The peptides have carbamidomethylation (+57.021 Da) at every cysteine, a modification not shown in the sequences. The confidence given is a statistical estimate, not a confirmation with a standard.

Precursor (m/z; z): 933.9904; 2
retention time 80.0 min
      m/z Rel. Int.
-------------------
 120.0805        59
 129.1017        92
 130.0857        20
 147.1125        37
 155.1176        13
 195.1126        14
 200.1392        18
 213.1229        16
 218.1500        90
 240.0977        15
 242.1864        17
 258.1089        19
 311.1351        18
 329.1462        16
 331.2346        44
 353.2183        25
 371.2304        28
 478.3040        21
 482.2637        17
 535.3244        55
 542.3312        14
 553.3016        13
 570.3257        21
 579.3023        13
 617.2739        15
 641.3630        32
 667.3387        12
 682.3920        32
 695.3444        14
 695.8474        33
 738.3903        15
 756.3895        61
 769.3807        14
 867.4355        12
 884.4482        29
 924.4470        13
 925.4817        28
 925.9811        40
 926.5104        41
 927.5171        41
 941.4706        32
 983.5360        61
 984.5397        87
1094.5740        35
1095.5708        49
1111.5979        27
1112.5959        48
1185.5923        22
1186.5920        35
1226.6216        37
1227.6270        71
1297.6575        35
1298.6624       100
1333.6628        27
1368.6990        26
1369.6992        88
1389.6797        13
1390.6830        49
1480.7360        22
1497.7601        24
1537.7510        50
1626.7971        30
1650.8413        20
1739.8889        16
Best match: KLEQAADQGPFFGFIAK [secure, 99%]
Modifications: none; Monoisotopic mass: 1865.9676 Da; Precursor mass error: -0.7 ppm; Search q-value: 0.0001; Species: Pisum sativum; Residues whose order the peaks leave open: K1-L2, P10-F11
Fragment assignments:
imm(F)	120.08
y1-18	129.10
y1-17	130.09
y1	147.11
y2-18	200.14
y2	218.15
internal-EQ-18	240.10
b2	242.19
internal-EQ	258.11
internal-EQA-18	311.14
internal-EQA	329.15
y3	331.23
b3-18	353.22
b3	371.23
y4	478.30
b4-17	482.26
y5	535.32
a5	542.33
b5-17	553.30
b5	570.33
b6	641.36
y6	682.39
b13^2	695.34
b7	756.39
b8	884.45
b9-17	924.45
parent-17^2	925.48
parent-17^2 isotope	925.98
y8	926.51
y8 isotope	927.52
b9	941.47
y9	983.54
y10-17	1094.57
y10	1111.60
b11	1185.59
y11	1226.62
y12	1297.66
y13	1368.70
b13	1389.68

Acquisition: The sample was prepared from Lathyrus oleraceus. The study asks how lipids move from the chloroplast envelope to the thylakoid membrane, testing for direct membrane contacts. Pea chloroplast membranes were split into inner envelope and thylakoid fractions and then separated on continuous sucrose gradients. Serial gradient fractions were profiled by proteomics to find proteins enriched in an intermediate-density membrane population. Pea chloroplasts were lysed, and membranes were separated on discontinuous then continuous sucrose gradients. Fractions were TCA-precipitated, gel-loaded and digested in-gel with trypsin. Peptides were run by nano-LC-MS/MS on a CSH C18 column with an Orbitrap Eclipse and searched with Mascot. Experimental condition: material: chloroplast membrane fraction; extract: sucrose gradient membrane fraction, in-gel tryptic digest. Protease used: trypsin. Data acquired on Orbitrap Eclipse.